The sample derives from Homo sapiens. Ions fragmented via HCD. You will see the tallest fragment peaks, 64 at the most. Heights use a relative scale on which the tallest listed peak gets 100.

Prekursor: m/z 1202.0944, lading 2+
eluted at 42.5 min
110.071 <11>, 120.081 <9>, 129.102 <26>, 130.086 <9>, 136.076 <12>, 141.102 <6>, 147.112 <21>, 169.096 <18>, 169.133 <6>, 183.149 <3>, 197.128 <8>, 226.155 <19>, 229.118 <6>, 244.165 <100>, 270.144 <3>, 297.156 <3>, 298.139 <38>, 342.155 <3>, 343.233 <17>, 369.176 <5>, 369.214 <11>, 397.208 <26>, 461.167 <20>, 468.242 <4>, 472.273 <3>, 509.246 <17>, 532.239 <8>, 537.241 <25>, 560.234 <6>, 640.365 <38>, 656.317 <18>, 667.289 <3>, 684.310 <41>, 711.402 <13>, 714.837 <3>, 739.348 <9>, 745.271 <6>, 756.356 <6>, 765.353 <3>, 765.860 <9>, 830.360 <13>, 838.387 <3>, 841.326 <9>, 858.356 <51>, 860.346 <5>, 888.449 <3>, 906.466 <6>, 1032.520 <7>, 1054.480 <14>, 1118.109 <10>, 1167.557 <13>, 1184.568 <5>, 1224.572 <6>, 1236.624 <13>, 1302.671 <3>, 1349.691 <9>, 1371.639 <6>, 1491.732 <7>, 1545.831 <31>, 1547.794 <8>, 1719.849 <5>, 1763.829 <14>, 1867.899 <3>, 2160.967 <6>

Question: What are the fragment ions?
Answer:
147.112  y1 +K
244.165  y2 +P
343.233  y3 +V
472.273  y4 +E
640.365  y6 +PA
711.402  y7 +A
1032.520  y10 +GTY
1236.624  y12 +GF
1349.691  y13 +L
1545.831  y15 +PV
858.356  b7
1054.480  b9 +PV
1167.557  b10 +L
1224.572  b11 +G
1371.639  b12 +F
714.837  b13²⁺ +G
765.353  b14²⁺ +T
1763.829  b16 +YA
130.086  y1-NH3
226.155  y2-H2O
841.326  b7-NH3
756.356  b14-H2O²⁺
838.387  b15-NH3²⁺
129.102  a1
830.360  a7
141.102  internal AP-CO
169.096  internal AP
169.133  internal PV-CO
197.128  internal PV
229.118  internal EV
298.139  internal PAE
342.155  internal GHF
369.176  internal APAE
397.208  internal PAEV
110.071  imm. H
120.081  imm. F
136.076  imm. Y

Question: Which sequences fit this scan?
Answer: (carb)-LNDGHFMPVLGFGTYAPAEVPK - near certain, 99%

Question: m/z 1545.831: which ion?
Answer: At m/z 1545.831: y15, corresponding to the last 15 residues (PVLGFGTYAPAEVPK), charge 1+.

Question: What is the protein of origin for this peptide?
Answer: Aldo-keto reductase family 1 member C1 (AKR1C1, Q04828), residues 10 to 31; it is shared, with other genes numbering 1.

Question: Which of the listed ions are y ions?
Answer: y1, y2, y3, y4, y6, y7, y10, y12, y13 and y15.

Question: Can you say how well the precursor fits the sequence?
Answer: Theory gives m/z 1202.0937; the error is then +0.6 ppm.